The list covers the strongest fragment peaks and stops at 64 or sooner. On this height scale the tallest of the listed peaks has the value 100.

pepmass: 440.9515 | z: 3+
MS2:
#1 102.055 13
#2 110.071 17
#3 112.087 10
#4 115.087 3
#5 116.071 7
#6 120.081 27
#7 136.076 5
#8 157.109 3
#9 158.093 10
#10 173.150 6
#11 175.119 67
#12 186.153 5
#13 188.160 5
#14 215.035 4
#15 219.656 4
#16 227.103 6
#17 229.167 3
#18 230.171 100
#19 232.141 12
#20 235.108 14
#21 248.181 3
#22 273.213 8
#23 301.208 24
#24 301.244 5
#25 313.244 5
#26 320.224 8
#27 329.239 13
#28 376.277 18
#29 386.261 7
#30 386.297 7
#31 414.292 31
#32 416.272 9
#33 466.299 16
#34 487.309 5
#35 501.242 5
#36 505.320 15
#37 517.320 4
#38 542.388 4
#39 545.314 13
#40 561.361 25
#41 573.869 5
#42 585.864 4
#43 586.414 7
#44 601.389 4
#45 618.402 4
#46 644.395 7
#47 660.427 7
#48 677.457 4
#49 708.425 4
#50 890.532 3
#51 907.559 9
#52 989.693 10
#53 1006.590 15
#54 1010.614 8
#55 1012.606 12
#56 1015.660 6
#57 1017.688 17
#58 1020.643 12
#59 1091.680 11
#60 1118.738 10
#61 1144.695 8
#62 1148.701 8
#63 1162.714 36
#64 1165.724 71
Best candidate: [TMT6plex]-ALFVK[TMT6plex]ER [weak, 50%]; [TMT6plex]-AIFVK[TMT6plex]ER [weak, 50%]
Mass alone cannot separate the I and L versions.
Neutral mass: 1319.833 Da
Annotated peaks, assuming the first:
| m/z | ion |
|---|---|
| 175.119 | y1 |
| 907.559 | y5 |
| 1020.643 | y6 |
| 301.208 | b1 |
| 414.292 | b2 |
| 561.361 | b3 |
| 660.427 | b4 |
| 1017.688 | b5 |
| 573.869 | b6 2+ |
| 157.109 | y1-H2O |
| 158.093 | y1-NH3 |
| 644.395 | y3-NH3 |
| 890.532 | y5-NH3 |
| 273.213 | a1 |
| 386.297 | a2 |
| 989.693 | a5 |
| 102.055 | E immonium |
| 112.087 | R-NH3 immonium |
| 120.081 | F immonium |
| 230.171 | whole tag |

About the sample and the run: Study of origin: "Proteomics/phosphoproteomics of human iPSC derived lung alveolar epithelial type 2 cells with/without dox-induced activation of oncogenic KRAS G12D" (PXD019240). Material from Homo sapiens was analysed. Sample details: strain: iPSC line with NKX2-1 GFP and SFTPC tdTomato reporters; material: iPSC-derived alveolar epithelial type 2 cells; genotype: doxycycline-inducible KRAS G12D in AAVS1; extract: whole proteome; tmt mix: doxycycline vs vehicle. Peptides were produced with trypsin as the protease. What were the spectra measured on? Q Exactive HF-X. Fragment peaks have been charge-reduced to 1+ wherever their charge could be determined.